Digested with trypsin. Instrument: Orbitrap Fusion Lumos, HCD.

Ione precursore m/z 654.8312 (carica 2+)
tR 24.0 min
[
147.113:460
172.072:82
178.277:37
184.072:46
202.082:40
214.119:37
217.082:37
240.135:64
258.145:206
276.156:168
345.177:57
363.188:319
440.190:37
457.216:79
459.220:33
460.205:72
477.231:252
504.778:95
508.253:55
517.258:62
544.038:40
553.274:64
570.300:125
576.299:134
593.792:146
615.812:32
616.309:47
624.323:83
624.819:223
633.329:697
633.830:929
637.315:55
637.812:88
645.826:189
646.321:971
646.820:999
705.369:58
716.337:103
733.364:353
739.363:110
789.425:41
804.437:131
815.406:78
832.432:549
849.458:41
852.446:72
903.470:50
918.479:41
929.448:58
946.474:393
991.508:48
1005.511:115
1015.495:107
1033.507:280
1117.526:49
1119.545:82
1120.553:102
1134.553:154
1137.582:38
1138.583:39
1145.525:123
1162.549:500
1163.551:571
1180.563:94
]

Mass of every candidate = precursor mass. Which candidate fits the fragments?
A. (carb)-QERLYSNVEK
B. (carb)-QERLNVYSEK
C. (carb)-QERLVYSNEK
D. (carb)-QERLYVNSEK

(D)
Matched b and y ions: 14 for A, 14 for B, 14 for C and 18 for D.

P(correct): 85%
Peaks accounted for:
147.113,y1
172.072,b1
184.072,int NS-H2O
202.082,int NS
214.119,int VN
217.082,int SE
258.145,y2-H2O
276.156,y2
345.177,y3-H2O
363.188,y3
440.190,b3-NH3
457.216,b3
459.220,y4-H2O
460.205,y4-NH3
477.231,y4
504.778,y8^2
508.253,b8-H2O^2
517.258,b8^2
553.274,b4-NH3
570.300,b4
576.299,y5
645.826,p-H2O^2
646.321,p-NH3^2
646.820,p-NH3^2 13C
705.369,a5
716.337,b5-NH3
733.364,b5
739.363,y6
804.437,a6
815.406,b6-NH3
832.432,b6
852.446,y7
918.479,a7
929.448,b7-NH3
946.474,b7
1005.511,a8
1015.495,b8-H2O
1033.507,b8
1134.553,a9
1137.582,y9
1138.583,y9 13C
1145.525,b9-NH3
1162.549,b9
1163.551,b9 13C